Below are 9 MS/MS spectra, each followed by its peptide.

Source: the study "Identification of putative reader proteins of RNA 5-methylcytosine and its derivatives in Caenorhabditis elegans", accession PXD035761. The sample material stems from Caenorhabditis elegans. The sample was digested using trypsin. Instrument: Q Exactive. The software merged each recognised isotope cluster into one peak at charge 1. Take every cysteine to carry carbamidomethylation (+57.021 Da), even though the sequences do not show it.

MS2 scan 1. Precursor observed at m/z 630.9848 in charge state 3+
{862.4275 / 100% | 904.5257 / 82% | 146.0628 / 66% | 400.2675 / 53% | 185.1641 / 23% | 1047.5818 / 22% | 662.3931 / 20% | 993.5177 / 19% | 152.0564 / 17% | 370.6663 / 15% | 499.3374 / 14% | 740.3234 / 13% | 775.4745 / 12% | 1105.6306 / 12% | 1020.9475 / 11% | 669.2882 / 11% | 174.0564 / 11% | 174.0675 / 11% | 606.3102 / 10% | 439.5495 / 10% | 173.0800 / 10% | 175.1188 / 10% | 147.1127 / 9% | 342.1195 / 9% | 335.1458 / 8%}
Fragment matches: y1 (147.1127) | y3 (400.2675) | y4 (499.3374) | y5 (662.3931) | y6 (775.4745) | y7 (904.5257) | b1 (174.0564) | a1 (146.0628)
ID: (+42.01)-MQNDAGQTVELYVPRK (prob. 0.90)
Matched intensity: 46%

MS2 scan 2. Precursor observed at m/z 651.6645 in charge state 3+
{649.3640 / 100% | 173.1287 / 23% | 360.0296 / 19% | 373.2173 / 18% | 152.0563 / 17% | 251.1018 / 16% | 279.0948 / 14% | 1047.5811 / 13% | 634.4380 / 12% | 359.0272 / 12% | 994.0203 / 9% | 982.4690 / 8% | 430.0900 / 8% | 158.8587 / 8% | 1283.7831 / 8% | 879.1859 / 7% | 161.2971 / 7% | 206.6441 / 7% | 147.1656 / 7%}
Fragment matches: y3 (373.2173) | y5 (649.3640) | y9 (1047.5811) | b2 (279.0948) | a2 (251.1018)
ID: DYLCAVSPDGLIYLPTR (prob. 0.90)
Matched intensity: 51%

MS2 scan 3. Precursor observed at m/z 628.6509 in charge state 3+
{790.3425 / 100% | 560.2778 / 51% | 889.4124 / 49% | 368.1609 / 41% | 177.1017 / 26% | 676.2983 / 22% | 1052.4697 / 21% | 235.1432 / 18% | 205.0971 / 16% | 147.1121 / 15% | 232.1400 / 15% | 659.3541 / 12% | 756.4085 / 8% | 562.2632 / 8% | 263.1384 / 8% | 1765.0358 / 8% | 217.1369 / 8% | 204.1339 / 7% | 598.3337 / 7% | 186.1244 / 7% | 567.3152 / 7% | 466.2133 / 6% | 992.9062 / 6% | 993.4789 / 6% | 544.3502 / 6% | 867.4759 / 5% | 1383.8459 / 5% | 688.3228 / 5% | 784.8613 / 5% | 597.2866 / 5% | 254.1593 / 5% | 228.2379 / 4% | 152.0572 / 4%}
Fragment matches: y1 (147.1121) | y2 (204.1339) | y6 (544.3502) | y9 (867.4759) | b6 (598.3337) | b8 (756.4085) | y2-H2O (186.1244)
ID: RALAADGTCTGEHGIGLGK (prob. 0.90)
Matched intensity: 11%

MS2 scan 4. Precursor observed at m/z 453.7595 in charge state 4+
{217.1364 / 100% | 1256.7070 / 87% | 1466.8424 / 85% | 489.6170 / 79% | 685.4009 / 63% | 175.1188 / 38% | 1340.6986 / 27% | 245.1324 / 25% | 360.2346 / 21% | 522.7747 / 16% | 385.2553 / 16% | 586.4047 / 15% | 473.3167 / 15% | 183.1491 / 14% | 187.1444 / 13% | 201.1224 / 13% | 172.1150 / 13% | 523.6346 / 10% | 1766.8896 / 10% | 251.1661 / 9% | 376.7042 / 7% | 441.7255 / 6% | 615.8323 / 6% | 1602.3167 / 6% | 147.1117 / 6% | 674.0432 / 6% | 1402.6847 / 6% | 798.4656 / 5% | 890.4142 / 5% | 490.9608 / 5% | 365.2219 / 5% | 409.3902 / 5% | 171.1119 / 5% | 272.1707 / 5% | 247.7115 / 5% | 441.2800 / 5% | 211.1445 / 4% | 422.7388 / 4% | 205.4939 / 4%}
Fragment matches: y1 (175.1188) | y3 (360.2346) | y4 (473.3167) | y5 (586.4047) | y11 (1256.7070) | y12^2 (685.4009) | y13 (1466.8424) | y13^3 (489.6170) | b2 (245.1324) | b7-NH3^2 (376.7042) | a2 (217.1364) | internal-LG (171.1119) | internal-PL-CO (183.1491) | internal-PL (211.1445)
ID: MLTPLGREQAELLGKR (prob. 0.99)
Matched intensity: 73%

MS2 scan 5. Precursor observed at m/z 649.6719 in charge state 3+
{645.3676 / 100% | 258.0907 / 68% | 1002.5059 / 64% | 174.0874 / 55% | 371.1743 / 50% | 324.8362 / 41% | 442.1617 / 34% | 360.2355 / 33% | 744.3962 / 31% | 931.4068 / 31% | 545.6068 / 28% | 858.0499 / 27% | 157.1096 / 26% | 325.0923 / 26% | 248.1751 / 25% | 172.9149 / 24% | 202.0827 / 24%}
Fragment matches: y3 (360.2355) | y6 (645.3676) | y9 (1002.5059) | b2 (202.0827) | a2 (174.0874) | internal-PC (258.0907) | internal-PCI (371.1743)
ID: NSPCILFIDEIDAVGRK (prob. 0.90)
Matched intensity: 57%

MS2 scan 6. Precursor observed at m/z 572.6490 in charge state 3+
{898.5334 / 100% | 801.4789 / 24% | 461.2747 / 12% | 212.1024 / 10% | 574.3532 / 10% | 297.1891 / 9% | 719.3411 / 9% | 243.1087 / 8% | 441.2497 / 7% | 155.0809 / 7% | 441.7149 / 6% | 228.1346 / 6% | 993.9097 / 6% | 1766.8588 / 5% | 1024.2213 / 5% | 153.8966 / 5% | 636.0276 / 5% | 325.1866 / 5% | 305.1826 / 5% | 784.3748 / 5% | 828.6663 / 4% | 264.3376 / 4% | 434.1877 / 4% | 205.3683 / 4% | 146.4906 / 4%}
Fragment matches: y3 (305.1826) | y5 (461.2747) | y6 (574.3532) | y9 (801.4789) | y10 (898.5334) | b2 (243.1087) | b6 (719.3411) | y10-NH3^2 (441.2497) | internal-PG (155.0809) | internal-PGG (212.1024) | internal-GGL (228.1346) | internal-AVPG (325.1866)
ID: NQLEYAVPGGLIGVGTK (prob. 0.90)
Matched intensity: 75%

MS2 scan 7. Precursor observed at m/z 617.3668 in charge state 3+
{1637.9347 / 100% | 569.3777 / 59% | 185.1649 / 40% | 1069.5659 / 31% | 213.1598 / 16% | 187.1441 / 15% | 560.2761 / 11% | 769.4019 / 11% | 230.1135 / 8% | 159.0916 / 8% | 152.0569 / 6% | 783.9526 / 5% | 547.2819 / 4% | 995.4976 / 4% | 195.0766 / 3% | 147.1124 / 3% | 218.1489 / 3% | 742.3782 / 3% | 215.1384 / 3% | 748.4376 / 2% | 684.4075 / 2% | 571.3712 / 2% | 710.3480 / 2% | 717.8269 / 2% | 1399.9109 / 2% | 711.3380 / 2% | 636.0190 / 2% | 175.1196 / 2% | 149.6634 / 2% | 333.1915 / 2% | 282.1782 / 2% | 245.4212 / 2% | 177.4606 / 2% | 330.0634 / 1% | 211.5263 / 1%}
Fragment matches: y1 (175.1196) | y5 (569.3777) | y6 (684.4075) | y13^2 (748.4376) | y14^2 (783.9526) | y15 (1637.9347) | b2 (213.1598) | a2 (185.1649)
ID: VIAATNRIDVLDPALLR (prob. 0.90)
Matched intensity: 63%

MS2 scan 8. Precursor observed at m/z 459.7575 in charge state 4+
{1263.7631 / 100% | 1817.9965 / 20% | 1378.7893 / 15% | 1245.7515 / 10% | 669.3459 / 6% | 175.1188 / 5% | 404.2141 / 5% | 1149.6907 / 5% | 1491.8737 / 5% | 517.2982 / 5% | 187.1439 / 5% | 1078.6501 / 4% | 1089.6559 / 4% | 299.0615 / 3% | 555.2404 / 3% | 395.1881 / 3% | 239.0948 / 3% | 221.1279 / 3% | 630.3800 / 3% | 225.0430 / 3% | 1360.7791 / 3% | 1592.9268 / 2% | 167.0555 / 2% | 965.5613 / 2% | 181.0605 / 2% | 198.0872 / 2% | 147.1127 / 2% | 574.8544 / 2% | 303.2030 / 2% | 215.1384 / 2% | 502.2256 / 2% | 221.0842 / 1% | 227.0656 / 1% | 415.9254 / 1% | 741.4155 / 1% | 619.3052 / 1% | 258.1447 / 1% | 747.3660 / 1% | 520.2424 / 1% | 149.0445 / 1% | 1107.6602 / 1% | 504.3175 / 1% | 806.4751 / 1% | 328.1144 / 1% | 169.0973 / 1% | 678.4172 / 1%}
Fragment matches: y1 (175.1188) | y11 (1263.7631) | y12 (1378.7893) | y13 (1491.8737) | y14 (1592.9268) | y8-NH3 (965.5613) | y9-NH3 (1078.6501) | y10-NH3 (1149.6907) | y10-H2O^2 (574.8544) | y11-H2O (1245.7515) | y12-H2O (1360.7791) | b2-NH3 (227.0656) | b3-NH3 (328.1144) | b5-H2O (555.2404) | internal-PA (169.0973) | internal-TL-CO (187.1439) | internal-TL (215.1384)
ID: QDTLDPALLRPGRLDR (prob. 0.90)
Matched intensity: 66%

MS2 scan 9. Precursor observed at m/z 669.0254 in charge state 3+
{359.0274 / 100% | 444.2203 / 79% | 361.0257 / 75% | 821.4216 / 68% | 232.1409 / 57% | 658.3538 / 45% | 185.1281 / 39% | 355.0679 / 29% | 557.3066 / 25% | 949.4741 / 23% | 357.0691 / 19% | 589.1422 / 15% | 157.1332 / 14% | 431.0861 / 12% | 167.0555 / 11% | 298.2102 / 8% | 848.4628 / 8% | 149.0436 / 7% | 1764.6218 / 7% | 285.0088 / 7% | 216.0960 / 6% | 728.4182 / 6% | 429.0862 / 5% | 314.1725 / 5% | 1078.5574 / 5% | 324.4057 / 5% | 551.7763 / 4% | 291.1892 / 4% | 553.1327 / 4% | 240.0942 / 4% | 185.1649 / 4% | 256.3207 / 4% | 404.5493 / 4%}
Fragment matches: y2 (232.1409) | y4 (444.2203) | y5 (557.3066) | y6 (658.3538) | y7 (821.4216) | y8 (949.4741) | b2 (185.1281) | b3 (298.2102) | b7 (728.4182) | a2 (157.1332) | internal-SQ (216.0960) | internal-ALE (314.1725)
ID: LALETTVLSQQYTLPDGR (prob. 0.99)
Matched intensity: 53%